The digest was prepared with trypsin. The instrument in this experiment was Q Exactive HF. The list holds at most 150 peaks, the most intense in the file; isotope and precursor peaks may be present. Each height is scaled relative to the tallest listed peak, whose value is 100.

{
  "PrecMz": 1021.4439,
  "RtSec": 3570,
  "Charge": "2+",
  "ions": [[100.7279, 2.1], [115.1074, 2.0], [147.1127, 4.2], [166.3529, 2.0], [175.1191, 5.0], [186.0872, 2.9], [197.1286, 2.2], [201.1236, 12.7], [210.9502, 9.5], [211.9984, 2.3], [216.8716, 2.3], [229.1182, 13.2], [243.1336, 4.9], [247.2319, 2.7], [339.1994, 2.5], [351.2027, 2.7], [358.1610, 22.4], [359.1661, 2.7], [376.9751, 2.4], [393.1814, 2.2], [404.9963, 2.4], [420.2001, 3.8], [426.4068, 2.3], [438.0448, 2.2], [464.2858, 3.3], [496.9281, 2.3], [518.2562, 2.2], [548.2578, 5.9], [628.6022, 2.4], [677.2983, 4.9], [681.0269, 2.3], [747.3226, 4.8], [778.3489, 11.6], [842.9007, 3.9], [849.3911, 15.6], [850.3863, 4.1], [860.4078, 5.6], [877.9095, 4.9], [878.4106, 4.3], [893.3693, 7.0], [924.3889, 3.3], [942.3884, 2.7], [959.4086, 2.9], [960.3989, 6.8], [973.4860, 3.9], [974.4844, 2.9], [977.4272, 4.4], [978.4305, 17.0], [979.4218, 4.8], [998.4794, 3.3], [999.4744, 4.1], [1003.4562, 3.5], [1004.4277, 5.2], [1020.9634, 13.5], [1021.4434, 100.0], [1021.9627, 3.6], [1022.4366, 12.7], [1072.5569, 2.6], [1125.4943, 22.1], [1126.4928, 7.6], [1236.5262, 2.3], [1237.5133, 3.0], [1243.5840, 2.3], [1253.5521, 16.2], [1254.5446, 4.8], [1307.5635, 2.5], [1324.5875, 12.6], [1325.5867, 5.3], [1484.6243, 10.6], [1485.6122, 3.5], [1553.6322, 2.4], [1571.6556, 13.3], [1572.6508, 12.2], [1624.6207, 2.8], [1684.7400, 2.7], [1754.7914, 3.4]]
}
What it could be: {"DLELSC[Carbamidomethyl]AQFEATEQNMR": 0.90}
PTMs: carbamidomethylation on C6
Formula: C83H132N24O32S2
Intensity explained: 64%
Bond coverage: 14 of 16
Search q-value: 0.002
Residues the ladder does not order: D1-L2, N15-M16
Fragment ions: 175.1191 = y(1) | 420.2001 = y(3) | 548.2578 = y(4) | 677.2983 = y(5) | 778.3489 = y(6) | 849.3911 = y(7) | 978.4305 = y(8) | 1125.4943 = y(9) | 1253.5521 = y(10) | 1324.5875 = y(11) | 1484.6243 = y(12) | 1571.6556 = y(13) | 1684.7400 = y(14) | 229.1182 = b(2) | 358.1610 = b(3) | 1236.5262 = y(10)-17 | 1307.5635 = y(11)-17 | 1553.6322 = y(13)-18 | 201.1236 = a(2) | 1021.4434 = precursor(2+) | 243.1336 = internal-LE | 359.1661 = b(3) isotope | 1126.4928 = y(9) isotope | 1254.5446 = y(10) isotope | 1325.5867 = y(11) isotope | 1572.6508 = y(13) isotope